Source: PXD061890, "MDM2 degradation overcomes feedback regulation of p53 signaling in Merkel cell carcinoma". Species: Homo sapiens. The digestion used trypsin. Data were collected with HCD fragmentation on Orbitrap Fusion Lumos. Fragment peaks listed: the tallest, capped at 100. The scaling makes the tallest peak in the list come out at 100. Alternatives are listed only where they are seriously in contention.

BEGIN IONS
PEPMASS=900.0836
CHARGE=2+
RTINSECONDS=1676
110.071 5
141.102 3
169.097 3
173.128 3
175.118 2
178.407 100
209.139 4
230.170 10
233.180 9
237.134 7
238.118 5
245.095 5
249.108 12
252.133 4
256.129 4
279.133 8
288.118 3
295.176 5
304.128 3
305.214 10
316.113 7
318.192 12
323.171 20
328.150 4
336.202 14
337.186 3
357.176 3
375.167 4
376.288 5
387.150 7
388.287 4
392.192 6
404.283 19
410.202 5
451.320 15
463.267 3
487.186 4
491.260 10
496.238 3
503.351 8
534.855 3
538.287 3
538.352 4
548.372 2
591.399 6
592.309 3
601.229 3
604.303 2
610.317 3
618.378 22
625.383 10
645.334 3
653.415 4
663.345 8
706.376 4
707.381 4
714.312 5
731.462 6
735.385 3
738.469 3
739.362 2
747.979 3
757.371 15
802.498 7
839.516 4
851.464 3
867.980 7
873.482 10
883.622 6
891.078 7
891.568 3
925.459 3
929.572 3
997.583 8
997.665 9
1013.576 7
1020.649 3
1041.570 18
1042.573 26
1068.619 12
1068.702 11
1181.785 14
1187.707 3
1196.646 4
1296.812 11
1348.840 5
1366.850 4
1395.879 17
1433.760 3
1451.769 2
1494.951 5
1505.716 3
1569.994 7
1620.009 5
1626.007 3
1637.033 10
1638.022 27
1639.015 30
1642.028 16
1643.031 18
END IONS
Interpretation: [TMTpro]-VVDLANK[TMTpro]K[TMTpro]
Reliability: 99%
Calculated monoisotopic mass: 1798.1498 Da; Error: +1.6 ppm; Share of listed intensity explained: 23%; Bonds covered: 7 of 7; From protein: Epithelial splicing regulatory protein 1 (ESRP1, Q6NXG1); Location: 37-44; Species: Homo sapiens; Neutral mass: 1798.153 Da; Residues whose order the peaks leave open: none
Ion assignments: {"451.320": "y1", "883.622": "y2", "997.665": "y3", "1068.702": "y4", "534.855": "y4^2+", "1181.785": "y5", "591.399": "y5^2+", "1296.812": "y6", "1395.879": "y7", "404.283": "b1", "503.351": "b2", "618.378": "b3", "731.462": "b4", "802.498": "b5", "1348.840": "b7", "376.288": "a1", "891.078": "precursor-H2O^2+", "891.568": "precursor-NH3^2+", "305.214": "cleaved tag"}